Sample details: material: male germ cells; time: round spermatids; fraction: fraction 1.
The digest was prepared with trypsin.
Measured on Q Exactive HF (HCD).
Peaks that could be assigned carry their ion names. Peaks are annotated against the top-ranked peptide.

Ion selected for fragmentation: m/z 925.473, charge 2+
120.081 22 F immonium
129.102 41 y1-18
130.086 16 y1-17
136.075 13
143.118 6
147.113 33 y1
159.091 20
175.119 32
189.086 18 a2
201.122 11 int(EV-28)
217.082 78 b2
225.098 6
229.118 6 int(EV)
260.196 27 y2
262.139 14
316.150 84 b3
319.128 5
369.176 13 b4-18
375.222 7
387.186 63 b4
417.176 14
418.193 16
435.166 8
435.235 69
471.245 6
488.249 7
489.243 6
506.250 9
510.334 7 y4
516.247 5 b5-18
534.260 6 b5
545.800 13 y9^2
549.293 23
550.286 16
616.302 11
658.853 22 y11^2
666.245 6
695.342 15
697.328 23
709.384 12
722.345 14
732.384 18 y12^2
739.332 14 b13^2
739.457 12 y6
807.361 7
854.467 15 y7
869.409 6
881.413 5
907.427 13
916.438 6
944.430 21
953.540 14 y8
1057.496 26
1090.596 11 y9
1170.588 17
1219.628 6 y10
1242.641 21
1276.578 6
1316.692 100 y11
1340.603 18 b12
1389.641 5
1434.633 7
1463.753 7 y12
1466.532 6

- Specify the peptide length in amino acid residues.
  The peptide has 16 residues.

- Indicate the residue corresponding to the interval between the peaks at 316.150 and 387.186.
  The gap is 71.036, which matches alanine (A), residue mass 71.037.

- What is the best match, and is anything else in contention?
  SEVAFPEHVDTQHLIK (99%)

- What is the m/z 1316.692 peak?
  The identity of the m/z 1316.692 peak is y11: the last 11 residues (PEHVDTQHLIK), charge 1+.

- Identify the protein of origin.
  Tetratricopeptide repeat protein 8 (Ttc8, Q8VD72), residues 491 to 506.